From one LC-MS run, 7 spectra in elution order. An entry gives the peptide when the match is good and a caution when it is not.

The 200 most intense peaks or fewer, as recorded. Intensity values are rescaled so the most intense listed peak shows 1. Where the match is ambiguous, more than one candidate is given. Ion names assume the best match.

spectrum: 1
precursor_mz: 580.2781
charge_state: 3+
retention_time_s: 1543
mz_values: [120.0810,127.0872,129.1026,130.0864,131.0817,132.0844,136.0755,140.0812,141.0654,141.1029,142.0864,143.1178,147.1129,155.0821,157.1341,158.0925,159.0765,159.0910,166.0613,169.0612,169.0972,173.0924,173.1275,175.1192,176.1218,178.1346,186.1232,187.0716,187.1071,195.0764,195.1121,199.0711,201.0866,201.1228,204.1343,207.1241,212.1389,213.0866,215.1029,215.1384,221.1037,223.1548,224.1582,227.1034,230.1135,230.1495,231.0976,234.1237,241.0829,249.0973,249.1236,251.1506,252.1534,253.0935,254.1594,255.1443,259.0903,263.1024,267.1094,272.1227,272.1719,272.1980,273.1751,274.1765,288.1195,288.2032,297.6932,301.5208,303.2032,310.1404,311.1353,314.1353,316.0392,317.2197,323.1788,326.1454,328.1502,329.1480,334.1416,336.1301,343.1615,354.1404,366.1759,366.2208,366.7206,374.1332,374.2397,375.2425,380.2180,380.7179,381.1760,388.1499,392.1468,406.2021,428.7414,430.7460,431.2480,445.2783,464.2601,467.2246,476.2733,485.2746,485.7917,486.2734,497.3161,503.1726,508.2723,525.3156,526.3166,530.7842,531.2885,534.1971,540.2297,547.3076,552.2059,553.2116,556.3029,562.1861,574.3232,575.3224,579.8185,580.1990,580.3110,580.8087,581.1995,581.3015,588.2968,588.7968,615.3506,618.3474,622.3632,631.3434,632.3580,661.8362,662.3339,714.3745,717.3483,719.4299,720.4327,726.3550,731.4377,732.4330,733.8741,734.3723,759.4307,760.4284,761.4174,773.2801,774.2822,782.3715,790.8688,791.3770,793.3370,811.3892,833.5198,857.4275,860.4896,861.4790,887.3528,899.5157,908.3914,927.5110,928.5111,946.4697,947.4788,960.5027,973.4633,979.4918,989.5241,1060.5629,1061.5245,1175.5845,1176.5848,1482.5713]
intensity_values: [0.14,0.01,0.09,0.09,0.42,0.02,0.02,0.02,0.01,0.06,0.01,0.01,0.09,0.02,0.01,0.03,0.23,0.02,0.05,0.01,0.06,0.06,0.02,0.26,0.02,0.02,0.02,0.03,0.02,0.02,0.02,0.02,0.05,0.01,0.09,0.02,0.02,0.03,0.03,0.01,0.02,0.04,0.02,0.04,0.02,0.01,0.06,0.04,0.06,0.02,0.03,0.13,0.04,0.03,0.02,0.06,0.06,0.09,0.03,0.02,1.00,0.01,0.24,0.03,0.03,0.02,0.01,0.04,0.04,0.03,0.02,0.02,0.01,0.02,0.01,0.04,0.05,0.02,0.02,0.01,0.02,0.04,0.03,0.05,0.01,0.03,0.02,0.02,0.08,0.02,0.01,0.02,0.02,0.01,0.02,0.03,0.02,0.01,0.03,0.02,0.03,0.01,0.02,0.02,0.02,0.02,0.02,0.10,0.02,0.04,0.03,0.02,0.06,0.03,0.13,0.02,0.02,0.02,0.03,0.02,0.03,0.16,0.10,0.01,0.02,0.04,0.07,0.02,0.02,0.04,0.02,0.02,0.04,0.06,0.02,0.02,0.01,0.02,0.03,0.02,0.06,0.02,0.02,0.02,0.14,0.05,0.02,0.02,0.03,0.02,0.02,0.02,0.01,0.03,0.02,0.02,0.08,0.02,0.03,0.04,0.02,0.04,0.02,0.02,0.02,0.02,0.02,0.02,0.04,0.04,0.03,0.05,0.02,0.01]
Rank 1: not identified
Several fragments fit a peptide of similar m/z: SRIPAPHPAPETPDPR [z=3] - 175.1192 y(1) | 272.1719 y(2) | 525.3156 b(5) | 622.3632 b(6) | 759.4307 b(7) | 811.3892 y(7) | 927.5110 b(9)

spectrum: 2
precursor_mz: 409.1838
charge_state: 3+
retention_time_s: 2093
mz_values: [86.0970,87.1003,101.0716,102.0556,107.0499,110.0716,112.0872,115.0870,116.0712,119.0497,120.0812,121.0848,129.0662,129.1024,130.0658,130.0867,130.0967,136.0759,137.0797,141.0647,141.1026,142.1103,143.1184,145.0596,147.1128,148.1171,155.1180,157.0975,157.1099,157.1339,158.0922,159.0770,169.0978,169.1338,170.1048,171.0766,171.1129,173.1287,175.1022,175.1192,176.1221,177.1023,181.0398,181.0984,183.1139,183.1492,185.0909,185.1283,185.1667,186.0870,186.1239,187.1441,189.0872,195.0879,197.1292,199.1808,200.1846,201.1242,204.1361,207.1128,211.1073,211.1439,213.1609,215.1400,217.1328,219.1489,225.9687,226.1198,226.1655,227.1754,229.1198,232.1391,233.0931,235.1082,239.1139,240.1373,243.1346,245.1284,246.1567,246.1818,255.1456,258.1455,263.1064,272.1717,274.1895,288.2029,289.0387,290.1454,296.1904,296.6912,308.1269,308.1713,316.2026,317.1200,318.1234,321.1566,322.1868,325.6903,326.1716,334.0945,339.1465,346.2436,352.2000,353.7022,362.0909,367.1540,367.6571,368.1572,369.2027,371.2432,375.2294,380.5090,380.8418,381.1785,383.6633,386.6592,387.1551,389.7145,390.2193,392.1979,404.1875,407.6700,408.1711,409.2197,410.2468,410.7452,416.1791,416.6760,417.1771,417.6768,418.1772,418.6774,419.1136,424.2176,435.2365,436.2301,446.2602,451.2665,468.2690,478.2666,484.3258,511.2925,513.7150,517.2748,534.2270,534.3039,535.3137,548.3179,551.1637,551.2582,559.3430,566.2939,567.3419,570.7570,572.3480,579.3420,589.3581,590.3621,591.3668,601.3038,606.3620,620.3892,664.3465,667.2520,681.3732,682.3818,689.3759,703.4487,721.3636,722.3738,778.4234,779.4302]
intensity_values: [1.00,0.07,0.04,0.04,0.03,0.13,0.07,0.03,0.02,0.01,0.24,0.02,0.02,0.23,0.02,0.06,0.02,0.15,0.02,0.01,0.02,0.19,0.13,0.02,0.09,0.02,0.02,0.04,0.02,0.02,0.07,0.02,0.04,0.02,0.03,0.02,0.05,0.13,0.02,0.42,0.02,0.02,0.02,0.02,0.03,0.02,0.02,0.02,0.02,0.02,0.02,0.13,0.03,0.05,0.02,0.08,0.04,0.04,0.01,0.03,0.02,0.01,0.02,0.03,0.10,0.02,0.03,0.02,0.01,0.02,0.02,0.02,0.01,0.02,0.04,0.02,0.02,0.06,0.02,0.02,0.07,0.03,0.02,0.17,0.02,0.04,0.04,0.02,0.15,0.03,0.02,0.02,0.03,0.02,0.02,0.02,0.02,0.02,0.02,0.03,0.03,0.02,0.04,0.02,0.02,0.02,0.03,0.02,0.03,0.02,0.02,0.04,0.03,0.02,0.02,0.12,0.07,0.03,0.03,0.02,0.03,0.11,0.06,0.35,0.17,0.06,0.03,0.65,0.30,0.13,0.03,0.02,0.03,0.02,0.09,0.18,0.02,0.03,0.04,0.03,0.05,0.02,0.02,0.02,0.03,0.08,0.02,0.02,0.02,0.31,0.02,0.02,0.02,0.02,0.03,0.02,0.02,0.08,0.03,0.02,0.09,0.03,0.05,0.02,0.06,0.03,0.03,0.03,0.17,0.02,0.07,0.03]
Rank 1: unknown

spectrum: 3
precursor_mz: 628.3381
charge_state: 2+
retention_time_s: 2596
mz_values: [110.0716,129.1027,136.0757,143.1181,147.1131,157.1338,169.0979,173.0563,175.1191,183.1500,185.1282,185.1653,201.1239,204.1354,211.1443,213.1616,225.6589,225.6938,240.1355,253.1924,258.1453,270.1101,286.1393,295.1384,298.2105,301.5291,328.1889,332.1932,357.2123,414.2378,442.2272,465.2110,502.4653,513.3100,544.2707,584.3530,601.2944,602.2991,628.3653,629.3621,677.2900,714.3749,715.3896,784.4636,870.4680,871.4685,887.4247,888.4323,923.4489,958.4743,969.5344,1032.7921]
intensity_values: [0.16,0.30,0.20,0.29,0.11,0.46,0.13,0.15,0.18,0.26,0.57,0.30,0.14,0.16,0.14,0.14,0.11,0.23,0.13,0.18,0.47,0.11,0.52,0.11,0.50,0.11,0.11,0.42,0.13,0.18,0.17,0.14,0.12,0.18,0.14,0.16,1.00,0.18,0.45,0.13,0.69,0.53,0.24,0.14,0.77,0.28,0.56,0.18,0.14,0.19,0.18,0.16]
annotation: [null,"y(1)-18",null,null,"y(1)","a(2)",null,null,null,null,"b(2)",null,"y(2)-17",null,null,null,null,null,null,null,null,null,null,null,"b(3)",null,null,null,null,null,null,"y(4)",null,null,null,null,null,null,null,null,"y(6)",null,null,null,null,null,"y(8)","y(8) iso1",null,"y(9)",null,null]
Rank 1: ALLAPLPDC(cam)SAK
P(correct): 80%

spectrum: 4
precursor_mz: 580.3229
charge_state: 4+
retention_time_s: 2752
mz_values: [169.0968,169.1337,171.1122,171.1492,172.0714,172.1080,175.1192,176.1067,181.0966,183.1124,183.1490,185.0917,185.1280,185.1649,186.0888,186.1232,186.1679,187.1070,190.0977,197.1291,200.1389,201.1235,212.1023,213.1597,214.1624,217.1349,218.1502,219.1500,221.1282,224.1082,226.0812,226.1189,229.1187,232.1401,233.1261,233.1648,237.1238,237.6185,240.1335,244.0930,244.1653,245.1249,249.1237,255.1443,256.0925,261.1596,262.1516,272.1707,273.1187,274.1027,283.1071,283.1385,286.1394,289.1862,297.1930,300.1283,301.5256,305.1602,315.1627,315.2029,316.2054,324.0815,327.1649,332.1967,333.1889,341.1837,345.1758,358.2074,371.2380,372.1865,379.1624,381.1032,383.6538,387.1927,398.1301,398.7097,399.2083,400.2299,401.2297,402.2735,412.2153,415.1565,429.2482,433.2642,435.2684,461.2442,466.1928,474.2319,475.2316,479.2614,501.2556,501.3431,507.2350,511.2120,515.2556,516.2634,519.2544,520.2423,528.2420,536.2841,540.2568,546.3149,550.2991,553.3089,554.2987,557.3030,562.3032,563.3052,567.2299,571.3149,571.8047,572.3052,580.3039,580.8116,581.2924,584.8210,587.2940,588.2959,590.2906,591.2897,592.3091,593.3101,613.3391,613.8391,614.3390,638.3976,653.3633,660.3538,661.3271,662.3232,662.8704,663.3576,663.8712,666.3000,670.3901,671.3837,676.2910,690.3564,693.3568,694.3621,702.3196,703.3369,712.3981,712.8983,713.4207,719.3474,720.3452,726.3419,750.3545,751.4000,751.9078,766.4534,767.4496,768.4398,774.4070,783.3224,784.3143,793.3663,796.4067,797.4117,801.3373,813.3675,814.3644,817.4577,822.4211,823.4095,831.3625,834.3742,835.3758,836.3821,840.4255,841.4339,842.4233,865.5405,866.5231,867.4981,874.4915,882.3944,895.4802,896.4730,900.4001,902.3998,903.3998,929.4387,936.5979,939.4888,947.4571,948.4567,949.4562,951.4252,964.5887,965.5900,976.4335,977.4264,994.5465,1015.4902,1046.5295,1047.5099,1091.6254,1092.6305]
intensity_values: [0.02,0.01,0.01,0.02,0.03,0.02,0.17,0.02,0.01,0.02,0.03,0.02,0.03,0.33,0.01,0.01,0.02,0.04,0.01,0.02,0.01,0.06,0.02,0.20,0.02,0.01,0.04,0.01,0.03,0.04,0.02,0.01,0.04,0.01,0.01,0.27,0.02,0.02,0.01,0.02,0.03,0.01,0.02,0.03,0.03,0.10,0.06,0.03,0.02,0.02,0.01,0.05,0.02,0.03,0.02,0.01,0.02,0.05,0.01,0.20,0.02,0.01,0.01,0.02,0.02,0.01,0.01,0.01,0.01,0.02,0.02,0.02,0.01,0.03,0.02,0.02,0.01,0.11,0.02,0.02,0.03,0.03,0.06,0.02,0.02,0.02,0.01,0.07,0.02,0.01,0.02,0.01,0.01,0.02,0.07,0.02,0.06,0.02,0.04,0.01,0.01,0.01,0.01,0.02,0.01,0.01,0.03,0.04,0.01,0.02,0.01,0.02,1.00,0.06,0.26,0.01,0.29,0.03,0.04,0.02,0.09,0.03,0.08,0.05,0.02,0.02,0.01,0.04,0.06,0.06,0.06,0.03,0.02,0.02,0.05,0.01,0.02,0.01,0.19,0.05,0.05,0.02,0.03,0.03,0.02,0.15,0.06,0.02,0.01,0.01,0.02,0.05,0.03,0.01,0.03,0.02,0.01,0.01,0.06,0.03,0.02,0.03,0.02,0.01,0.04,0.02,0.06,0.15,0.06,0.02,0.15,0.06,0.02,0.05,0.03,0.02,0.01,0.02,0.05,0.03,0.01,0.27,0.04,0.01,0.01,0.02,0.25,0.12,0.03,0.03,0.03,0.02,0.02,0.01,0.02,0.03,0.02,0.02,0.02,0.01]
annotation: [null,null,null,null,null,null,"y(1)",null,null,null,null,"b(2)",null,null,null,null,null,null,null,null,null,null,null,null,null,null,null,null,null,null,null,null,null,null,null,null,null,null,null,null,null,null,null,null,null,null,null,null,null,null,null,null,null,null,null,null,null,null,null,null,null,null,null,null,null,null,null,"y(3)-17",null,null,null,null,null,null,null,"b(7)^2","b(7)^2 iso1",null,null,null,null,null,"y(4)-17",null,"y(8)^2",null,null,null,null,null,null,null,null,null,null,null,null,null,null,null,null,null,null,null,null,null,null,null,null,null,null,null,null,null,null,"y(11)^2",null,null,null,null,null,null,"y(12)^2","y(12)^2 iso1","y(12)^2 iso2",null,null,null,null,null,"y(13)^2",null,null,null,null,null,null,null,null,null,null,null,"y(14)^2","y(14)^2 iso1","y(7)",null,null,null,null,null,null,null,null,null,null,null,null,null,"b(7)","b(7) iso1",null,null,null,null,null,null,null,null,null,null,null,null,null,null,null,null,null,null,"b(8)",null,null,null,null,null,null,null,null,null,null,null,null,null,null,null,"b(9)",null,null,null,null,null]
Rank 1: SPRPTWAVVVGSPDRPGLATVR
P(correct): 80%

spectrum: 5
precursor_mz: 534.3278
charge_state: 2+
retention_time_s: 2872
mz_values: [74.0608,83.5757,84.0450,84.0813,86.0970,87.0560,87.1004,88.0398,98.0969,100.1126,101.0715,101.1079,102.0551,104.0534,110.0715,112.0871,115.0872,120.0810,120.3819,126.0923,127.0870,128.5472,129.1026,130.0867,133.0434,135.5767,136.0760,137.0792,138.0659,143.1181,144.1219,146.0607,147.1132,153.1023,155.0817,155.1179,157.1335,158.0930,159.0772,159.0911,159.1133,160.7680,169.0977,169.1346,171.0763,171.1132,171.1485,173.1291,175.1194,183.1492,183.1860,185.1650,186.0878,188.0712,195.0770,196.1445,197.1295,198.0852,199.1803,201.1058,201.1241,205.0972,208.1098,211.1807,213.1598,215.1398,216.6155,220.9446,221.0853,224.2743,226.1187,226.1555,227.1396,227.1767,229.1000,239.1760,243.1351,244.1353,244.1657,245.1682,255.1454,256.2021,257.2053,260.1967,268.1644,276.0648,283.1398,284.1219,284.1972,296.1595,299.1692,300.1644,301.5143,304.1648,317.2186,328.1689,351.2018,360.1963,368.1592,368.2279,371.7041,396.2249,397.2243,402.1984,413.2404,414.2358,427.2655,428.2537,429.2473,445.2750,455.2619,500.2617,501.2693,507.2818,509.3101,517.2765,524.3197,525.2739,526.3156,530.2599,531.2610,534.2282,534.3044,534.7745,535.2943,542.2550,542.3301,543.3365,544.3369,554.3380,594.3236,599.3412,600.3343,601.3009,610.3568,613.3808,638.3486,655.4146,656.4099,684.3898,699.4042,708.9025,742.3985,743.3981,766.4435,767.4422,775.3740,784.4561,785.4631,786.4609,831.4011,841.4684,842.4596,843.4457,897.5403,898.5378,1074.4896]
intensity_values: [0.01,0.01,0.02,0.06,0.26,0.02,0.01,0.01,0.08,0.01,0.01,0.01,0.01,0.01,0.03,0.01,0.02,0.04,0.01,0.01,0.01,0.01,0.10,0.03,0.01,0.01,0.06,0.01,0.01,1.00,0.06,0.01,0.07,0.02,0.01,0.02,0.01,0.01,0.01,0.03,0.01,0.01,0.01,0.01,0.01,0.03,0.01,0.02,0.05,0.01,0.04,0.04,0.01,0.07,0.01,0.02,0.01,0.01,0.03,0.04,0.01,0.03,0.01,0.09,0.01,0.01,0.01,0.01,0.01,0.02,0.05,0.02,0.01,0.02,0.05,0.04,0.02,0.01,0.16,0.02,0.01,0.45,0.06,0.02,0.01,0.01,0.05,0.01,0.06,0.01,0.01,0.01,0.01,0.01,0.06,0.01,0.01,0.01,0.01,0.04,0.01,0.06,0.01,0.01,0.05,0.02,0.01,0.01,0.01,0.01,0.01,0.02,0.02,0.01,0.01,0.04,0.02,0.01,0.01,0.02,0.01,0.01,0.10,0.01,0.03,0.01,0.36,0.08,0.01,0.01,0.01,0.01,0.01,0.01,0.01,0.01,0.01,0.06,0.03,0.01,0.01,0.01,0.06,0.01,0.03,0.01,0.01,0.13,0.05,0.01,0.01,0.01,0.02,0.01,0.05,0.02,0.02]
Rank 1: unidentified

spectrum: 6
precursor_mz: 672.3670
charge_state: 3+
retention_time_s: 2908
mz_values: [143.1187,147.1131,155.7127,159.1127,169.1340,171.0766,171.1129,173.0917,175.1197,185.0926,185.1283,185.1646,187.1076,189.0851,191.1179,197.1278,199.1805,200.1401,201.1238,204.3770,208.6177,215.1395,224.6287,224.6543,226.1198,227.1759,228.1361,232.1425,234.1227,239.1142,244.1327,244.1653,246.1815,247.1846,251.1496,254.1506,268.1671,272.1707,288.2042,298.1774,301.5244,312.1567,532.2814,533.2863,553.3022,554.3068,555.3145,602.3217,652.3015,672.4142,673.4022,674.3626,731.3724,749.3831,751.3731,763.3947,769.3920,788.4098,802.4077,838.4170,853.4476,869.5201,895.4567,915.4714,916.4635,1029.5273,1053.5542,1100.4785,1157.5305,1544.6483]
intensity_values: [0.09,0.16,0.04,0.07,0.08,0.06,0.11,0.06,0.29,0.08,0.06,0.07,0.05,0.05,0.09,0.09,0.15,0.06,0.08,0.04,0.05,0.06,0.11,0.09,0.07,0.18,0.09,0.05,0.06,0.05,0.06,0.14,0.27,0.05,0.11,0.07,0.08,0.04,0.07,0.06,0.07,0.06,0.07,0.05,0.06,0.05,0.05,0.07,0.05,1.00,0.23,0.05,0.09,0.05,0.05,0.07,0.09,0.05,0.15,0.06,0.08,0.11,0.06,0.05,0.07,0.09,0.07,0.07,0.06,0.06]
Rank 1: unidentified

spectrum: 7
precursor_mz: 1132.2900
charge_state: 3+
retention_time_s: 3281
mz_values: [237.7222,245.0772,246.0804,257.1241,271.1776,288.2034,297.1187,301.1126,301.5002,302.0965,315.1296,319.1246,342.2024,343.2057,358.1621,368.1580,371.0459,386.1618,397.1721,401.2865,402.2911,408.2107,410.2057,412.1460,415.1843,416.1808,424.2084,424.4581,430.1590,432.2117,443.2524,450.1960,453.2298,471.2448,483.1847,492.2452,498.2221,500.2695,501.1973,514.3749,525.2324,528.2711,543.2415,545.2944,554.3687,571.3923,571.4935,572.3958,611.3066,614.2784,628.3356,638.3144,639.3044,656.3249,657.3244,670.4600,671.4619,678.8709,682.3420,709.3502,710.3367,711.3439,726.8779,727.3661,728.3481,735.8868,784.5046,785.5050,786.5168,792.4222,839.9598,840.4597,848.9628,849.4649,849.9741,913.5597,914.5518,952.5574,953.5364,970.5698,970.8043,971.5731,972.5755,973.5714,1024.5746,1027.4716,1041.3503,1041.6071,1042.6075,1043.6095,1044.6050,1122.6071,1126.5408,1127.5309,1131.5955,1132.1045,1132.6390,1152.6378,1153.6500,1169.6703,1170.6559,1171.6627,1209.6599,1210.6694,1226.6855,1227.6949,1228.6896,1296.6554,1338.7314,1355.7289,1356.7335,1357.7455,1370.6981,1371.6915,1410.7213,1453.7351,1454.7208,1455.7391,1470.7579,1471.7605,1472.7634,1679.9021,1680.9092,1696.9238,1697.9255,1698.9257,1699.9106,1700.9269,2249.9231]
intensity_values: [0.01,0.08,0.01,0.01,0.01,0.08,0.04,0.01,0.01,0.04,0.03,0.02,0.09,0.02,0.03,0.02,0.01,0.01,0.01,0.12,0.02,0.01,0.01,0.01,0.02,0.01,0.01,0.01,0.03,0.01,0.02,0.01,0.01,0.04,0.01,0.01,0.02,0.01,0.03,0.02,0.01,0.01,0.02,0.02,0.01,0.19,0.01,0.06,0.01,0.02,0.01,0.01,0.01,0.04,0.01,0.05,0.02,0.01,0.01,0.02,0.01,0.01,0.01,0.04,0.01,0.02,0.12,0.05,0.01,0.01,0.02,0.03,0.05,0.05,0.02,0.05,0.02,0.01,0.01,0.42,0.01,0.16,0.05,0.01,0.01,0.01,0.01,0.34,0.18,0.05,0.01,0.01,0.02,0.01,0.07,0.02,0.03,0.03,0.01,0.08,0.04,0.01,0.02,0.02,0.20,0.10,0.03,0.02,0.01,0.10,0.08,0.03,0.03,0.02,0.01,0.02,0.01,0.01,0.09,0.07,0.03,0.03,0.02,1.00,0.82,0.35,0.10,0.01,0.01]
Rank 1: unassigned

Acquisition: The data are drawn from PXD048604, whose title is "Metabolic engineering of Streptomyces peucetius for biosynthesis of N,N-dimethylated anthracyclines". The sample comes from Streptomyces peucetius subsp. caesius. Proteolysis: trypsin. Instrument = Q Exactive HF; fragmentation = HCD.